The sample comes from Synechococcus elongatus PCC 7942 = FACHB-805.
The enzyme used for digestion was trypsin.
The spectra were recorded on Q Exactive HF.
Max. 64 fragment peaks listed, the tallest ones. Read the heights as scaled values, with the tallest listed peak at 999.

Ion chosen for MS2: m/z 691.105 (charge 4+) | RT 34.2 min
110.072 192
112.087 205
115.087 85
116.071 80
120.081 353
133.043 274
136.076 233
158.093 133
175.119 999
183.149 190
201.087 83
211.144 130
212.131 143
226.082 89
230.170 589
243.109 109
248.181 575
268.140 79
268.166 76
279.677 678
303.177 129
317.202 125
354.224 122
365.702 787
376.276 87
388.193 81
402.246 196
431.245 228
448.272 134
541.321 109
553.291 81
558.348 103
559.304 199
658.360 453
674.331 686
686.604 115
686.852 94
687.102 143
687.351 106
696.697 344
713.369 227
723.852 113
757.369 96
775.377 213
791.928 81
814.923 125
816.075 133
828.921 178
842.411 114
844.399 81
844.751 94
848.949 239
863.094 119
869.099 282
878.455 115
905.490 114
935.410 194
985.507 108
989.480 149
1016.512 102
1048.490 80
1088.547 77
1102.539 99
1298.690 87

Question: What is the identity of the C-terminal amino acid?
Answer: It is arginine (R).

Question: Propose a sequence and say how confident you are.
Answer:
#1 (+229.16)-SNQDTC(+57.02)LNQRPIVFEGDRVQR | 99%

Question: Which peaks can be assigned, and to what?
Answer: imm R-NH3 112.087; imm F 120.081; imm C(cam) 133.043; y1-NH3 158.093; y1 175.119; int PI-CO 183.149; int PI 211.144; cleaved tag 230.170; int NQ 243.109; y4 2+ 279.677; y2 303.177; b1 317.202; y6 2+ 365.702; y3 402.246; b2 431.245; y4-NH3 541.321; y9 2+ 553.291; y4 558.348; b3 559.304; y11 2+ 658.360; b4 674.331; precursor-H2O 4+ 686.604; precursor-NH3 4+ 686.852; precursor-NH3 4+ isotope 687.102; precursor-NH3 4+ 2nd isotope 687.351; y17 3+ 696.697; y6-NH3 713.369; b10 2+ 723.852; b5-H2O 757.369; b5 775.377; y13-NH3 2+ 791.928; b12 2+ 828.921; y7-NH3 842.411; y14-NH3 2+ 848.949; b20 3+ 863.094; b13 2+ 878.455; y15-NH3 2+ 905.490; b6 935.410; y16-NH3 2+ 985.507; y8-NH3 989.480; b15 2+ 1016.512; b7 1048.490; y9-NH3 1088.547; b17 2+ 1102.539; y11-NH3 1298.690

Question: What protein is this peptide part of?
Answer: DNA-directed RNA polymerase subunit beta (rpoB, Q31N17), residues 615 to 635.

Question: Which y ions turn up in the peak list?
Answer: y1, y2, y3, y4, y6, y9, y11 and y17.

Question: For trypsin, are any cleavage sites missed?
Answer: Missed after R18; count 1.

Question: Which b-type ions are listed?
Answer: b1, b2, b3, b4, b5, b6, b7, b10, b12, b13, b15, b17 and b20.